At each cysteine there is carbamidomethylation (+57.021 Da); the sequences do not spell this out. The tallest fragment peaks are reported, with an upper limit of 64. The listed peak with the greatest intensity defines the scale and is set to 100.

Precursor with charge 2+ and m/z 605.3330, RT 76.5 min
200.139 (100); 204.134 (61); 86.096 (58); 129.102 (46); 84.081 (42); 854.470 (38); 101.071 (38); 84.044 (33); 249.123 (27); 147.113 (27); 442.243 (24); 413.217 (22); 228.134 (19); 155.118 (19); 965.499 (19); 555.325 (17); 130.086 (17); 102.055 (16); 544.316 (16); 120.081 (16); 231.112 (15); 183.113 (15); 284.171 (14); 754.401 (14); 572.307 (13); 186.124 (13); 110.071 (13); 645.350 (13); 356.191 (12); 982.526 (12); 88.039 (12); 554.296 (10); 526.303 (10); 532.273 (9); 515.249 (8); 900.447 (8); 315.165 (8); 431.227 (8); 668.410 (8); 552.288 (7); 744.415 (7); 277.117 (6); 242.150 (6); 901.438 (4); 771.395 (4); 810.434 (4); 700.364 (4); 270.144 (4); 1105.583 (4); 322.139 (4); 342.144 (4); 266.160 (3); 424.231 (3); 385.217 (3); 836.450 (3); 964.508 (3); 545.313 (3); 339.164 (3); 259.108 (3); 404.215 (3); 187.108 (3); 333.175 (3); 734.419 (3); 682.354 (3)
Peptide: NLQGEIIGTHK
Confidence in the match: 0.99
Lower-ranked matches: none in contention
Mods: none
Elemental formula: C52H88N16O17
Calculated mass: 1208.6513 Da
Precursor mass error: +0.1 ppm
Intensity explained: 63%
Cleavages seen: 9 of 10
Organism: Helicobacter pylori
Observed mass: 1208.651 Da
Fragment assignments:
| m/z | ion |
|---|---|
| 147.11 | y1 |
| 284.17 | y2 |
| 385.22 | y3 |
| 442.24 | y4 |
| 555.33 | y5 |
| 668.41 | y6 |
| 854.47 | y8 |
| 982.53 | y9 |
| 228.13 | b2 |
| 356.19 | b3 |
| 413.22 | b4 |
| 532.27 | b10++ |
| 129.10 | y1-H2O |
| 130.09 | y1-NH3 |
| 266.16 | y2-H2O |
| 424.23 | y4-H2O |
| 836.45 | y8-H2O |
| 964.51 | y9-H2O |
| 965.50 | y9-NH3 |
| 339.16 | b3-NH3 |
| 200.14 | a2 |
| 242.15 | int(LQ) |
| 84.04 | imm(E-H2O) |
| 84.08 | imm(K-NH3) |
| 86.10 | imm(L/I) |
| 101.07 | imm(Q) |
| 102.06 | imm(E) |
| 110.07 | imm(H) |

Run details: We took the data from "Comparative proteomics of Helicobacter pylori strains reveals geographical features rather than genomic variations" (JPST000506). Experimental condition: organism: Helicobacter pylori. Proteolytic enzyme: trypsin.